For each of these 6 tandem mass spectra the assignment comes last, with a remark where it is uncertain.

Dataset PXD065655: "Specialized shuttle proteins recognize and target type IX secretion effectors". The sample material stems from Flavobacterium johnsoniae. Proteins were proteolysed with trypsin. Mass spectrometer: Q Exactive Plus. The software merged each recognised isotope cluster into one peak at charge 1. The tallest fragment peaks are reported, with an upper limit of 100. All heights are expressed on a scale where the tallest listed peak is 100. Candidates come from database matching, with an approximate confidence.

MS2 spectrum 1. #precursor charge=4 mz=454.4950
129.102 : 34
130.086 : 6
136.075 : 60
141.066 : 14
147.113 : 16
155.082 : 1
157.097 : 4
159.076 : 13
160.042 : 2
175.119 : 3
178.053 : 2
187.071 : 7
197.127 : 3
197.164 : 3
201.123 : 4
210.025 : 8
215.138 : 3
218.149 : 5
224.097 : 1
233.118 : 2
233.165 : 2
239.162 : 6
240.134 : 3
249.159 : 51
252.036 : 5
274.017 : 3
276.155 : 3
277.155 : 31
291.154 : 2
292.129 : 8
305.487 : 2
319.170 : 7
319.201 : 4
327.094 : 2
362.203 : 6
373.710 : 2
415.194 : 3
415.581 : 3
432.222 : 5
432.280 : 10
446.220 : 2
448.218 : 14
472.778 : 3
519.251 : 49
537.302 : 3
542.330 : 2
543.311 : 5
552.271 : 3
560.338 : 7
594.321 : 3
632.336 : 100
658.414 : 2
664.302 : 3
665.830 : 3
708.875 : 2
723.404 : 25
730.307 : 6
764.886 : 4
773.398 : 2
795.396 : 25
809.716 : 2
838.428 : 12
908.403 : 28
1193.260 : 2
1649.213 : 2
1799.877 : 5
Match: IGVETQNEVVKEE(cam)KR 15%; else IGVETQNEVVKE(cam)EKR 15%
The site of the modification is ambiguous.
Fragment ions under the best match:
175.119: y1
373.710: y5(2+)
472.778: y7(2+)
537.302: y8(2+)
594.321: y9(2+)
708.875: y11(2+)
773.398: y12(2+)
764.886: y12-NH3(2+)

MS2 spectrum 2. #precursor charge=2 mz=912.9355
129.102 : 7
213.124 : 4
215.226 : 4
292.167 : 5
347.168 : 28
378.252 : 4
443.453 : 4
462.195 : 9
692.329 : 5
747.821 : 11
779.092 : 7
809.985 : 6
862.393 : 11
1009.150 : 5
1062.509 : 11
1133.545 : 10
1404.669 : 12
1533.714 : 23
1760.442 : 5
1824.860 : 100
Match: KYEAEAATVTEAVN(deam)GDR 90%
Fragment ions:
347.168: y3
462.195: y4
862.393: y8
1062.509: y10
1133.545: y11
1404.669: y14
1533.714: y15
292.167: b2
692.329: b6
1824.860: prec

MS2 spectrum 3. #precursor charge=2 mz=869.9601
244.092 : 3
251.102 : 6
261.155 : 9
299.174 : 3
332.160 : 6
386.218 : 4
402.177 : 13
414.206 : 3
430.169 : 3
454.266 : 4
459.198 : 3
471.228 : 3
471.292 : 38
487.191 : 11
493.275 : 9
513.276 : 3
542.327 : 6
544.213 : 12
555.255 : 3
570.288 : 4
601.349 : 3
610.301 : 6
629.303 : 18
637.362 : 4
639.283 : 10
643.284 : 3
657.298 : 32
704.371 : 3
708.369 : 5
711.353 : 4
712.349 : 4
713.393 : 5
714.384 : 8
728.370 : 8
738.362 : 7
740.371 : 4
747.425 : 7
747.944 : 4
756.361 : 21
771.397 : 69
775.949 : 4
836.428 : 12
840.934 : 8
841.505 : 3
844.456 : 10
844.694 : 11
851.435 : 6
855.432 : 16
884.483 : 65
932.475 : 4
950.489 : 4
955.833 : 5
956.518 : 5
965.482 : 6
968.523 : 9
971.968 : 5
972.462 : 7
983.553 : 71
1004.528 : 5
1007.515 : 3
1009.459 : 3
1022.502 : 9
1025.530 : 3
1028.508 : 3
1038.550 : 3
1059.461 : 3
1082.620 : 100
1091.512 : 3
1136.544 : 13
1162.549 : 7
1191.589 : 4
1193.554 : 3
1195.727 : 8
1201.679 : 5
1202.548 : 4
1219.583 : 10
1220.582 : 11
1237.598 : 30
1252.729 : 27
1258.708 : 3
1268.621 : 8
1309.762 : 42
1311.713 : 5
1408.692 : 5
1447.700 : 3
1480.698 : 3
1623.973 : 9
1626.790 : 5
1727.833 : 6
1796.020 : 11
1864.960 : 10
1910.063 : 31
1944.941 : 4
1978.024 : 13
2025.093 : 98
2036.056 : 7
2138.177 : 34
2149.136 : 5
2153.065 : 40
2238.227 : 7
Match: AGDWGGIVVLGD(cam)APINK 90%
Fragment ions:
261.155: y2
471.292: y4
542.327: y5
714.384: y6
771.397: y7
884.483: y8
983.553: y9
1082.620: y10
1252.729: y12
1309.762: y13
244.092: b3
430.169: b4
487.191: b5
544.213: b6
657.298: b7
756.361: b8
855.432: b9
968.523: b10
1025.530: b11
1268.621: b13
454.266: y4-NH3
639.283: b7-H2O
738.362: b8-H2O
1007.515: b11-H2O
402.177: a4
459.198: a5
629.303: a7
728.370: a8

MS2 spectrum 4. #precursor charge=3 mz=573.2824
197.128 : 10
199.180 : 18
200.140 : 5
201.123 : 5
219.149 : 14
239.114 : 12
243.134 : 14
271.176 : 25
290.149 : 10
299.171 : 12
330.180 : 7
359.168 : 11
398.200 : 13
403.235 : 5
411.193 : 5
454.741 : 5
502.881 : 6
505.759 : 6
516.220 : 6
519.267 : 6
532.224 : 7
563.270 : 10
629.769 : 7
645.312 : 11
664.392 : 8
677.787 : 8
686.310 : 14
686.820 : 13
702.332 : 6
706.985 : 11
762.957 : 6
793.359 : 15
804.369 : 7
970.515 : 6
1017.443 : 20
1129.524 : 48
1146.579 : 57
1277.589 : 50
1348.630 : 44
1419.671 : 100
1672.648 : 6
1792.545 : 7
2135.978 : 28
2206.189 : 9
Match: AGGIAAFIDAEH(cam)AFDR 15%; else AGGIAAFID(cam)AEHAFDR 15%; else AGGIAAFIDAE(cam)HAFDR 10%
The site of the modification is ambiguous.
Fragment ions under the best match:
290.149: y2
702.332: y5
1017.443: y8
1277.589: y10
1348.630: y11
1419.671: y12
299.171: b4
271.176: a4
403.235: int IAAF

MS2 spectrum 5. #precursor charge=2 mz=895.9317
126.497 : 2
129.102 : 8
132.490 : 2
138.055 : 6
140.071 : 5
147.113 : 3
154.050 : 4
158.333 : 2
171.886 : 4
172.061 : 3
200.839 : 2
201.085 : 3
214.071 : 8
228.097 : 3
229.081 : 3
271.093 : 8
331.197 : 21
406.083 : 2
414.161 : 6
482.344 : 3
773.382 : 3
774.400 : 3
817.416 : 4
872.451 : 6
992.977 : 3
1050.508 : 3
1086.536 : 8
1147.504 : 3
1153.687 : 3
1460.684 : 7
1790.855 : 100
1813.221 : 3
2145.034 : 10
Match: (fo)-QAEGYKDVVAAAGGDPSK 40%
Fragment ions:
147.113: y1
331.197: y3
773.382: y9
872.451: y10
1086.536: y12
228.097: b2
414.161: b4
1460.684: b15
129.102: y1-H2O
1790.855: prec

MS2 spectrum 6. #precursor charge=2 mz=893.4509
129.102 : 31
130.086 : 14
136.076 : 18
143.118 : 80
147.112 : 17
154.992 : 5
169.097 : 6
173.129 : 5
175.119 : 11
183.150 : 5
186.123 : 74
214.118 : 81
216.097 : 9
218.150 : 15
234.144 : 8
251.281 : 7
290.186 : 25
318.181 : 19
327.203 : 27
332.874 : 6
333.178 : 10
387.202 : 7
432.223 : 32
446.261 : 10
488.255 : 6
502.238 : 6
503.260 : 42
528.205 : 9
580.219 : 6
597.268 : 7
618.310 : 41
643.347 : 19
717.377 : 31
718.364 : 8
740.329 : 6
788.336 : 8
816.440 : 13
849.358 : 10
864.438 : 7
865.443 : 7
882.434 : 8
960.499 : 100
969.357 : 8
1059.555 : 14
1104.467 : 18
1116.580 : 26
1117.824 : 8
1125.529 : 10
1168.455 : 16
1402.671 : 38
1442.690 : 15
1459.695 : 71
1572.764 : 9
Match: NVLGGNN(deam)GVGSVVGDLDAK 70%; else NVLGGN(deam)NGVGSVVGDLDAK 25%
The site of the modification is ambiguous.
Fragment ions under the best match:
147.112: y1
218.150: y2
333.178: y3
446.261: y4
618.310: y6
717.377: y7
816.440: y8
960.499: y10
1059.555: y11
1116.580: y12
1402.671: y15
1459.695: y16
1572.764: y17
214.118: b2
327.203: b3
129.102: y1-H2O
130.086: y1-NH3
1442.690: y16-NH3
186.123: a2